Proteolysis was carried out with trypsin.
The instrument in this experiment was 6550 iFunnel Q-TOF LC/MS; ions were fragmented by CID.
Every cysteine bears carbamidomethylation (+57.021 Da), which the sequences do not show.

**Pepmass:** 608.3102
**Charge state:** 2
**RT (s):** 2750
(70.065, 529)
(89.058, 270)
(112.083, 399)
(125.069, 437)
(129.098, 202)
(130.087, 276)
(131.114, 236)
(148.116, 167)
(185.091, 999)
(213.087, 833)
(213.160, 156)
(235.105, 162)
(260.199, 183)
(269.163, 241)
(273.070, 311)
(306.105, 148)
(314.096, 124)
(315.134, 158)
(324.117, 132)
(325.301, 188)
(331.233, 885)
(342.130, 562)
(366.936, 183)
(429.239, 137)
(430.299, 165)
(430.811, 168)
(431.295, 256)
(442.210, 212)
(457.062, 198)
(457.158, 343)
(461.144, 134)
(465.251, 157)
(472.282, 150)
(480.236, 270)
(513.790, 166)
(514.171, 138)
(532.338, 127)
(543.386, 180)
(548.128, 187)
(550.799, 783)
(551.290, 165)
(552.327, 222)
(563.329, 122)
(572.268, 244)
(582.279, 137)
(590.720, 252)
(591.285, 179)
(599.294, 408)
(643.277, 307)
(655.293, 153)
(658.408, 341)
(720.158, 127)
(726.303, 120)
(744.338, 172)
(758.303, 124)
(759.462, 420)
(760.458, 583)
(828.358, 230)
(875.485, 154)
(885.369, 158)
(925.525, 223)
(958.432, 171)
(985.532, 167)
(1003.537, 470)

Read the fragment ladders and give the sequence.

The precursor is at m/z 608.3102, its charge is 2+, and its neutral mass is 1214.606 Da.

The y ladder begins at 19.018 (water plus a proton) and is read from the C-terminus:
y2 260.199: +241.181 = a gap (could be K + L/I, in either order)
y3 331.233: +71.034 = A
y4 430.299: +99.066 = V
y5 543.386: +113.087 = L/I
y6 658.408: +115.022 = D
y7 759.462: +101.054 = T
y9 1003.537: +244.075 = a gap (could be D + E, or M(+15.99) + P, in either order)
Whole peptide (MH+) minus the last y ion: 212.08 = a gap (could be D + P, in either order)

The b-ion series, read from the N-terminus, with a start of 1.007 (one proton):
b2 213.087: +212.080 = a gap (could be D + P, in either order)
b3 342.130: +129.043 = E
b4 457.158: +115.028 = D
b(n) 885.369: +428.211 = a gap that this step does not resolve
Beyond the last b ion, up to the whole peptide (MH+, less water): 312.23 = a gap that this step does not resolve

So far the sequence reads <212.080>EDTDLVA<241.181>, with masses in place of the unread parts. L = Leu or Ile.

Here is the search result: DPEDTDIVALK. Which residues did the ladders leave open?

212.080 Da is DP, whose residues add up to 212.080.
241.181 Da is LK, whose residues add up to 241.179.
Total: 1214.603 Da calculated, 1214.606 Da from the precursor.

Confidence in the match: 99%
Ion assignments: {"260.199": "y2", "331.233": "y3", "430.299": "y4", "543.386": "y5", "658.408": "y6", "759.462": "y7", "1003.537": "y9", "550.799": "y10 2+", "213.087": "b2", "342.130": "b3", "457.158": "b4", "885.369": "b8", "130.087": "y1-NH3", "429.239": "y8-NH3 2+", "985.532": "y9-H2O", "324.117": "b3-H2O", "185.091": "a2", "599.294": "p-H2O 2+", "213.160": "internal-IV", "70.065": "immonium P"}